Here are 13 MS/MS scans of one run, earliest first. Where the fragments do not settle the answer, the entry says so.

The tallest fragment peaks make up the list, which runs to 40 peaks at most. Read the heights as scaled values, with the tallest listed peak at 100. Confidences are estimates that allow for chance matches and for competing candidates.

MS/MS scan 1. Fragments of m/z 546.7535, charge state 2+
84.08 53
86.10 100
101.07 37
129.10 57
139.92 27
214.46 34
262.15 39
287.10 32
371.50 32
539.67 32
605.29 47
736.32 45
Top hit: LDQMDQQSK (prob. 0.90)
Calculated monoisotopic mass: 1091.4917 Da
Share of listed intensity explained: 63%
Protein: Protein-arginine kinase (mcsB, P65205)
Marked peaks:
- y5, 605.29
- y6, 736.32
- y1-H2O, 129.10
- imm. K-NH3, 84.08
- imm. L/I, 86.10
- imm. Q, 101.07

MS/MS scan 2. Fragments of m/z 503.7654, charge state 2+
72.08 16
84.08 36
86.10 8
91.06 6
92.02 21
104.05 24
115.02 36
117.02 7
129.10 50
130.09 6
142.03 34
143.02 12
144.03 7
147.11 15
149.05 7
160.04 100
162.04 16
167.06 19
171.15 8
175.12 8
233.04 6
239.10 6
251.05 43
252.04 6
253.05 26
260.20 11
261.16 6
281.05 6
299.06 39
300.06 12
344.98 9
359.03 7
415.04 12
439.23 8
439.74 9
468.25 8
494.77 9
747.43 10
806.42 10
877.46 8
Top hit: AGMTEKELK (prob. 0.90)
Calculated monoisotopic mass: 1005.5165 Da
Share of listed intensity explained: 26%
Marked peaks:
- y1, 147.11
- y2, 260.20
- y6, 747.43
- y7^2+, 439.74
- y8^2+, 468.25
- y1-H2O, 129.10
- y1-NH3, 130.09
- imm. K-NH3, 84.08
- imm. L/I, 86.10
- imm. M, 104.05

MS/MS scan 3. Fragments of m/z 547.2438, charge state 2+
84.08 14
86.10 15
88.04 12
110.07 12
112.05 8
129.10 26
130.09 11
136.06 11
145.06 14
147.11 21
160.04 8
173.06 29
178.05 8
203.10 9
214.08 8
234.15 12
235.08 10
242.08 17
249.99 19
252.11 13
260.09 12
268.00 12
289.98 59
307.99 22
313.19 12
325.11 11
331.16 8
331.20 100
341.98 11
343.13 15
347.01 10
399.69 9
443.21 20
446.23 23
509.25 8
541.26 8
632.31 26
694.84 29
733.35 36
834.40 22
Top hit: DGSTTWDPSK (prob. 0.99)
Calculated monoisotopic mass: 1092.4724 Da
Share of listed intensity explained: 56%
Marked peaks:
- y1, 147.11
- y2, 234.15
- y3, 331.20
- y4, 446.23
- y5, 632.31
- y6, 733.35
- y7, 834.40
- b2, 173.06
- b3, 260.09
- y1-H2O, 129.10
- y1-NH3, 130.09
- y3-H2O, 313.19
- b3-H2O, 242.08
- b4-H2O, 343.13
- a1, 88.04
- a2, 145.06
- int. TT, 203.10
- imm. K-NH3, 84.08

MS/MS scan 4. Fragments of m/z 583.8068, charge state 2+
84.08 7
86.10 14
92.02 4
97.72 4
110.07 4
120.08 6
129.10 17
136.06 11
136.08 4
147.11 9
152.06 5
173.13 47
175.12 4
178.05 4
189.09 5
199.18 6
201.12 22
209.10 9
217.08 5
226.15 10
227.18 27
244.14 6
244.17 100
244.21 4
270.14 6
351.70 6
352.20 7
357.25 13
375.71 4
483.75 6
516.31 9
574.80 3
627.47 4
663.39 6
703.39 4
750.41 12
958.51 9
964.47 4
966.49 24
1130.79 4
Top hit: SLSESFGSKPK (prob. 0.99)
Calculated monoisotopic mass: 1165.5979 Da
Share of listed intensity explained: 69%
Marked peaks:
- y1, 147.11
- y2, 244.17
- y5, 516.31
- y6, 663.39
- y7, 750.41
- y7^2+, 375.71
- y9, 966.49
- y9^2+, 483.75
- b2, 201.12
- y1-H2O, 129.10
- y2-H2O, 226.15
- b3-H2O, 270.14
- a2, 173.13
- p-H2O^2+, 574.80
- int. SE-CO, 189.09
- int. SE, 217.08
- imm. K-NH3, 84.08
- imm. L/I, 86.10
- imm. F, 120.08

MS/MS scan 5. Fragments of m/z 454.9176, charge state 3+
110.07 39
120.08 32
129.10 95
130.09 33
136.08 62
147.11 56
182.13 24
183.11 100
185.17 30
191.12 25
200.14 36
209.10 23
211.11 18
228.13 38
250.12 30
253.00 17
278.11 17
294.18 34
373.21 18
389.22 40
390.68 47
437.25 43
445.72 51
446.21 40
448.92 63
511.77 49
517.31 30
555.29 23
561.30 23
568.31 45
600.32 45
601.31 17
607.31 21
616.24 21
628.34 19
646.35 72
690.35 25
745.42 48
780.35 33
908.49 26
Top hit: QVLNYVEKGNAK (prob. 0.99)
Calculated monoisotopic mass: 1361.7303 Da
Share of listed intensity explained: 59%
Marked peaks:
- y1, 147.11
- y4, 389.22
- y5, 517.31
- y6, 646.35
- y7, 745.42
- y7^2+, 373.21
- y8, 908.49
- y9^2+, 511.77
- y10^2+, 568.31
- b2, 228.13
- y1-H2O, 129.10
- y1-NH3, 130.09
- y6-H2O, 628.34
- b2-NH3, 211.11
- b4-H2O, 437.25
- b5-H2O, 600.32
- a2, 200.14
- p-H2O^3+, 448.92
- int. NY-CO, 250.12
- int. NY, 278.11
- imm. Y, 136.08

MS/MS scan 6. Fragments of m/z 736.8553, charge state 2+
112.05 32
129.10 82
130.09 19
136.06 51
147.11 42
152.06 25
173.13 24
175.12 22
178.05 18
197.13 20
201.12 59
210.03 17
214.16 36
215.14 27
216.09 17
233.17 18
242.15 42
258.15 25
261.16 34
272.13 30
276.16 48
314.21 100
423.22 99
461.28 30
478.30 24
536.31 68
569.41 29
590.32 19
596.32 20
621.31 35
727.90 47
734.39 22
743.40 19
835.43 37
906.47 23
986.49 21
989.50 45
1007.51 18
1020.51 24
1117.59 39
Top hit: STTYNATIGMATNK (prob. 0.99)
Calculated monoisotopic mass: 1471.6977 Da
Share of listed intensity explained: 25%
Marked peaks:
- y1, 147.11
- y2, 261.16
- y6, 621.31
- y7, 734.39
- y8, 835.43
- y9, 906.47
- y10, 1020.51
- y1-H2O, 129.10
- y1-NH3, 130.09
- b3-H2O, 272.13

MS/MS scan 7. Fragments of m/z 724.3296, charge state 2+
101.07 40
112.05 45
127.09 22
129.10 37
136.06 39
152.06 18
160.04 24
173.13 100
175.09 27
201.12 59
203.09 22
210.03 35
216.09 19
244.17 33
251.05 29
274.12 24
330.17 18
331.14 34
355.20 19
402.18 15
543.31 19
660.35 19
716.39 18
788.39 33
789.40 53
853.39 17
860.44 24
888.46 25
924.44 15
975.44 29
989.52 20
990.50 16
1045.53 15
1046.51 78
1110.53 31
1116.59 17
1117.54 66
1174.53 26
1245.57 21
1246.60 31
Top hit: AMQAAMDDAGIEPK (prob. 0.90)
Calculated monoisotopic mass: 1446.6483 Da
Share of listed intensity explained: 31%
Marked peaks:
- y2, 244.17
- y5, 543.31
- y9, 975.44
- y11, 1117.54
- y12, 1245.57
- b2, 203.09
- b3, 331.14
- b4, 402.18
- y1-H2O, 129.10
- y3-H2O, 355.20
- a2, 175.09
- int. AAM, 274.12
- imm. Q, 101.07

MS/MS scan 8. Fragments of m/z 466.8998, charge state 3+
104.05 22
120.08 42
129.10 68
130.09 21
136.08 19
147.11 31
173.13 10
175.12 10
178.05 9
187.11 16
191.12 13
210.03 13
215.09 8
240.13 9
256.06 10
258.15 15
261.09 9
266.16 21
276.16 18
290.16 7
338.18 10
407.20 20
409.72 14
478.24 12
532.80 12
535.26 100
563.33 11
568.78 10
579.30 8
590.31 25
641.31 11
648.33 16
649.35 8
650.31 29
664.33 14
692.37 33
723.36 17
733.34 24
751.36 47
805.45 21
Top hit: VYRGMGSLGAMEK (prob. 0.99)
Calculated monoisotopic mass: 1397.6795 Da
Share of listed intensity explained: 62%
Protein: Inosine-5'-monophosphate dehydrogenase (guaB, P65169)
Marked peaks:
- y1, 147.11
- y2, 276.16
- y3, 407.20
- y4, 478.24
- y5, 535.26
- y6, 648.33
- y11^2+, 568.78
- y12^2+, 650.31
- b6, 664.33
- b7, 751.36
- y1-H2O, 129.10
- y1-NH3, 130.09
- y2-H2O, 258.15
- y12-H2O^2+, 641.31
- b7-H2O, 733.34
- a7, 723.36
- int. ME, 261.09
- imm. M, 104.05
- imm. Y, 136.08

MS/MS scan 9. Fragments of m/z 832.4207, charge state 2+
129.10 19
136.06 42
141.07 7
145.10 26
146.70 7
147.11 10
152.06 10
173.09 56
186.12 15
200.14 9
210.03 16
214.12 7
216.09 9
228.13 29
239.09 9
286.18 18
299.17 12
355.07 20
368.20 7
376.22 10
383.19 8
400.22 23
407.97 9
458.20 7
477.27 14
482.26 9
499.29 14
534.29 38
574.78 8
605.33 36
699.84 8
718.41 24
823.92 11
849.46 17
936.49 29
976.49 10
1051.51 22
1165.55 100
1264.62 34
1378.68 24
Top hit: TALNVNDSMLAGTGTAK (prob. 0.99)
Calculated monoisotopic mass: 1662.8247 Da
Share of listed intensity explained: 77%
Marked peaks:
- y1, 147.11
- y4, 376.22
- y5, 477.27
- y6, 534.29
- y7, 605.33
- y8, 718.41
- y9, 849.46
- y10, 936.49
- y11, 1051.51
- y12, 1165.55
- y13, 1264.62
- y14, 1378.68
- b2, 173.09
- b3, 286.18
- b4, 400.22
- b5, 499.29
- y1-H2O, 129.10
- y2-H2O, 200.14
- b4-NH3, 383.19
- b5-NH3, 482.26
- a2, 145.10
- int. NV-CO, 186.12
- int. NV, 214.12
- int. LN, 228.13
- int. ALN, 299.17

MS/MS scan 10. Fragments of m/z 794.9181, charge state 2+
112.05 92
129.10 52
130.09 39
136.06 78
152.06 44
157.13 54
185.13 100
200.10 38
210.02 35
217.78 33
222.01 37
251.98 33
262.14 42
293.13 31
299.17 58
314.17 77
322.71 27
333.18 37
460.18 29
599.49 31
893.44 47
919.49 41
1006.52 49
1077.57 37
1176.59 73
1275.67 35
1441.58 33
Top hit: LAEVEQTQMLLADK (prob. 0.45); LAEVEQTQMLIADK (prob. 0.45)
Marked peaks under the best match:
- y2, 262.14
- y3, 333.18
- y8, 919.49
- y10, 1176.59
- y11, 1275.67
- b2, 185.13
- b3, 314.17
- y1-H2O, 129.10
- y1-NH3, 130.09
- a2, 157.13

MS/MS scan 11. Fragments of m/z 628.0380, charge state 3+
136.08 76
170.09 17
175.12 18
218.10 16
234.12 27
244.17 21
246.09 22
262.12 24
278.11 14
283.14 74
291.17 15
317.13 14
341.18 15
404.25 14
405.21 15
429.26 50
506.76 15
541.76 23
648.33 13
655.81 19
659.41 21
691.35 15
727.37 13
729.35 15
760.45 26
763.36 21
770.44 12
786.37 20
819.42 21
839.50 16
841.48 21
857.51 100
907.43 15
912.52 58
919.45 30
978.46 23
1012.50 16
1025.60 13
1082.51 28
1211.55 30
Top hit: AKIITEGAGALPTAAILSGK (prob. 0.90)
Calculated monoisotopic mass: 1881.0935 Da
Share of listed intensity explained: 35%
Protein: L-threonine dehydratase catabolic TdcB (tdcB, Q99U50)
Marked peaks:
- y3, 291.17
- y4, 404.25
- y7, 659.41
- y8, 760.45
- y9, 857.51
- y9^2+, 429.26
- b9, 841.48
- b10, 912.52
- b11, 1025.60
- y9-H2O, 839.50
- int. PTAA, 341.18
Likely co-fragmented peptide: FYNFVEYGVDKDTER (3+), giving y1 175.12, y3 405.21, y5 648.33, y6 763.36, y8 919.45, y9 1082.51, y10 1211.55

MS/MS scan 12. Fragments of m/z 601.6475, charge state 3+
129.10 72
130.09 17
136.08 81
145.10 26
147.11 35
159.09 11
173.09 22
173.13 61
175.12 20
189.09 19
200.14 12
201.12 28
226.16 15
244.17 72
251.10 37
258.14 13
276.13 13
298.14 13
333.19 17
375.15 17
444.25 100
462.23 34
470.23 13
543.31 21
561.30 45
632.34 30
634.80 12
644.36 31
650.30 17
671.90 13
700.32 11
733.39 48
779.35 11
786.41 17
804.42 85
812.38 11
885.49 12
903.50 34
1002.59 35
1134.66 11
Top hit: STDALLNNAVATAVETGR (prob. 0.99)
Calculated monoisotopic mass: 1801.9170 Da
Share of listed intensity explained: 34%
Protein: Pyruvate kinase (pyk, Q99TG5)
Marked peaks:
- y1, 175.12
- y3, 333.19
- y4, 462.23
- y5, 561.30
- y6, 632.34
- y7, 733.39
- y8, 804.42
- y9, 903.50
- b2, 189.09
- b4, 375.15
- y8-H2O, 786.41
- y9-H2O, 885.49
- b5-H2O, 470.23
- b8-NH3, 812.38

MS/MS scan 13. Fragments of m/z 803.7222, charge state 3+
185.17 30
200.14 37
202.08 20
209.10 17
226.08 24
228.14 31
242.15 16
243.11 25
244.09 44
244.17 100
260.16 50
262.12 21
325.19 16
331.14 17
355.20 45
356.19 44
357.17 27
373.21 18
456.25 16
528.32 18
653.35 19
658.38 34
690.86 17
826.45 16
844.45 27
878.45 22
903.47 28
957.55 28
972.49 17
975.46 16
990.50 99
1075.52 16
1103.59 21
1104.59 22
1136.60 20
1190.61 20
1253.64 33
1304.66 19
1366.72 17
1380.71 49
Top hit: LNQYESSLIQKVEDMQNELQ (prob. 0.60)
Marked peaks:
- y2, 260.16
- b2, 228.14
- b3, 356.19
- b18^2+, 1075.52
- y2-H2O, 242.15
- a2, 200.14
Likely co-fragmented peptide: TANKIQTSIFNSISNMTAIEPK (3+), giving y2 244.17, y3 373.21, b5 528.32, y6 658.38, b8 844.45, y8 903.47, y9 990.50, y10 1103.59, y11 1190.61, y12 1304.66

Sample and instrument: In terms of species, the sample is from Staphylococcus aureus. Cytoplasmic protein extracts from cells grown 6 h, trypsin digestion, label-free spectral count nanoLC-MS/MS (TripleTOF 5600 or Q Exactive), in triplicate. The sample: material: cytoplasmic proteins; method: label-free nanoLC-MS/MS. The peptides come from proteins digested with trypsin.